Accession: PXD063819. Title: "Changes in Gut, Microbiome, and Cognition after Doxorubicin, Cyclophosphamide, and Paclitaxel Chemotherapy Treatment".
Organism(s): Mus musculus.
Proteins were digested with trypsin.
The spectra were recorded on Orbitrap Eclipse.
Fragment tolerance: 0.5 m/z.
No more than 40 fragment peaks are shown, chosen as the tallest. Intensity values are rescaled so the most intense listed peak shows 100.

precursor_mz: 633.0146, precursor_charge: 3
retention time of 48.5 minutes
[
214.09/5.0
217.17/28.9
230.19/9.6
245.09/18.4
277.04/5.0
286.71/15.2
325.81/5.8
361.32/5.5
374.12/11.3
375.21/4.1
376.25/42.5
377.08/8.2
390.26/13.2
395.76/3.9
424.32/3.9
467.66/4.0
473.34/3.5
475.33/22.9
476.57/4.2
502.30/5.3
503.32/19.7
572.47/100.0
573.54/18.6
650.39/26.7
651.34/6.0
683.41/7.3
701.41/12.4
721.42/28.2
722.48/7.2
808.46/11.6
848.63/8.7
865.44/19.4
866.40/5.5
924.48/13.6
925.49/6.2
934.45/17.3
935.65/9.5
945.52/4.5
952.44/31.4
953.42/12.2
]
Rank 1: [TMT6plex]-C[Carbamidomethyl]LFASGSPFEPVK[TMT6plex]
Reliability: 99%
Modified residues: a TMT 6/10/11-plex tag on the N-terminus, carbamidomethylation on C1 and a TMT 6/10/11-plex tag on K13; Elemental formula: C82[13C]8H139N17[15N]2O23S; Mass error: -0.1 ppm; Bond coverage: 12 of 12; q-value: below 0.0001; Protein: NAD-dependent malic enzyme, mitochondrial (Me2, Q99KE1); Species: Mus musculus
Assignments: y3^2 286.71, y1 376.25, y1 M+1 377.08, b1 390.26, b6-18^2 424.32, y6^2 473.34, y2 475.33, b2 503.32, y3 572.47, y3 M+1 573.54, b3 650.39, b3 M+1 651.34, y4-18 683.41, y4 701.41, b4 721.42, b4 M+1 722.48, b5 808.46, y5 848.63, b6 865.44, b6 M+1 866.40, b7-18 934.45, y6 945.52, b7 952.44, b7 M+1 953.42